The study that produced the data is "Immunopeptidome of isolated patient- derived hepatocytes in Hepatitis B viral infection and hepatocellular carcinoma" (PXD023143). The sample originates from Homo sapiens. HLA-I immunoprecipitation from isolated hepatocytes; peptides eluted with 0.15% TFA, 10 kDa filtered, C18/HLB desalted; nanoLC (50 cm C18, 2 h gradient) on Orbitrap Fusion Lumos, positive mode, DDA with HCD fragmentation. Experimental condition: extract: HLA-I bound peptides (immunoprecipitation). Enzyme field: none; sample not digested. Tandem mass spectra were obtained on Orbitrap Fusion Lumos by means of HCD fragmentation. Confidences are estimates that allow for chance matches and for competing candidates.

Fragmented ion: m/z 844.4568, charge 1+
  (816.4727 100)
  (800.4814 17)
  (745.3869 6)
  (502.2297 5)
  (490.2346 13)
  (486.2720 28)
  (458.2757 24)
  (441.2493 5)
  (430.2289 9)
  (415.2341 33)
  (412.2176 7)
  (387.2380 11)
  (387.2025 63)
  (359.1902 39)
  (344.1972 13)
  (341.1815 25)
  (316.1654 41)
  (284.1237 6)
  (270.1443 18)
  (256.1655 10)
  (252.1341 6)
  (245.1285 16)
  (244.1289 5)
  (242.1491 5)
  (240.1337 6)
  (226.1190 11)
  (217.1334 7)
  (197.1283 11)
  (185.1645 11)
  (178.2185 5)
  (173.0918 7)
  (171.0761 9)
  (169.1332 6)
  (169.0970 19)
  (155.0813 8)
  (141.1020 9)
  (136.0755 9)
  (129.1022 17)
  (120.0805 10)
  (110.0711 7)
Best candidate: VPFAAPATA (confident)
Modified residues: none
Calculated monoisotopic mass: 843.4491 Da
Precursor mass error: +0.6 ppm
Intensity explained: 56%
Cleavages seen: 5 of 8
Order taken from the database: P6-A9
Interpreted peaks: immonium F (120.0805) | a2 (169.1332) | y2-H2O (173.0918) | b2 (197.1283) | internal-AAP (240.1337) | y3-H2O (244.1289) | internal-PAT-H2O (252.1341) | internal-PAT (270.1443) | internal-PFA (316.1654) | y4-H2O (341.1815) | b3 (344.1972) | y4 (359.1902) | internal-PFAA (387.2025) | a4 (387.2380) | y5-H2O (412.2176) | b4 (415.2341) | y5 (430.2289) | a5 (458.2757) | b5 (486.2720) | y8 (745.3869)